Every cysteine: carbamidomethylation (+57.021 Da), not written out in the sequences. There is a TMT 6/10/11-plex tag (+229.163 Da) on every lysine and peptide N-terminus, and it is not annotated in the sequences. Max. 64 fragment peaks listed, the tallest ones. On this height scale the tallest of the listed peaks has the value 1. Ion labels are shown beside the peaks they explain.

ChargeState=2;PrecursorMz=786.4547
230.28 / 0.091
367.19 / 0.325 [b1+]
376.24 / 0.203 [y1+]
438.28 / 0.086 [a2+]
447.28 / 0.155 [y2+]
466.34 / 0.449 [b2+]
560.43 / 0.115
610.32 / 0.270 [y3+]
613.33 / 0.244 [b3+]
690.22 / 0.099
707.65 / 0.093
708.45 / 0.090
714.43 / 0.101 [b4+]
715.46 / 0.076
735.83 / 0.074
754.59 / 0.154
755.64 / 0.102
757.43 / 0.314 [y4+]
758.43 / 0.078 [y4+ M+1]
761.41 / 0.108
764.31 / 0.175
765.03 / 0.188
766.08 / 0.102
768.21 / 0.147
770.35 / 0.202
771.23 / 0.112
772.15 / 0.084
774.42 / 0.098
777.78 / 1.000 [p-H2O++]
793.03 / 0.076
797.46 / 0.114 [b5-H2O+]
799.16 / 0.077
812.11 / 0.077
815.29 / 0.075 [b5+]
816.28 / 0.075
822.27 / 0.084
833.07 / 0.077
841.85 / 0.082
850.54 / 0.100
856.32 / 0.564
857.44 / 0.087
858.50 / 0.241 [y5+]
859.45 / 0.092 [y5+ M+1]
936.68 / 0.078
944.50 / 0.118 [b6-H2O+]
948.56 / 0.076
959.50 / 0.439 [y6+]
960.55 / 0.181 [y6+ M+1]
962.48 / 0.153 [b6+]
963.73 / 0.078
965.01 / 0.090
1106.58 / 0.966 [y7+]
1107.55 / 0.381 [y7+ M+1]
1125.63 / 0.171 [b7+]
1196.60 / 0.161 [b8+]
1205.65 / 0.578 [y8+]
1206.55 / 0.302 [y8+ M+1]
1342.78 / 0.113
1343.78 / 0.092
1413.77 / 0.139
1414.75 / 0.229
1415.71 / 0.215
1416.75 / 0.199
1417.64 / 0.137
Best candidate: HVFTTFYAK
Confidence: almost certain
Close rivals: nothing close
Calculated mass: 1570.8913 Da
Mass error: +2.2 ppm
Share of listed intensity explained: 60%
Species: Homo sapiens
Residues whose order the peaks leave open: none

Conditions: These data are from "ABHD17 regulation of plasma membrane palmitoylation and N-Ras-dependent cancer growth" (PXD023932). Species sampled: Homo sapiens. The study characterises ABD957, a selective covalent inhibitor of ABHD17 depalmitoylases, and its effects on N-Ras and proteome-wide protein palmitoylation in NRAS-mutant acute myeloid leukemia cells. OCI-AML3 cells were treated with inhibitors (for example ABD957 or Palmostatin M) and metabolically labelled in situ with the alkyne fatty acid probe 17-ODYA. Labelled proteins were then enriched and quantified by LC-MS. The protease here was trypsin. The fragments were produced by CID. Fragment masses are of low resolution, good to about 0.5 m/z.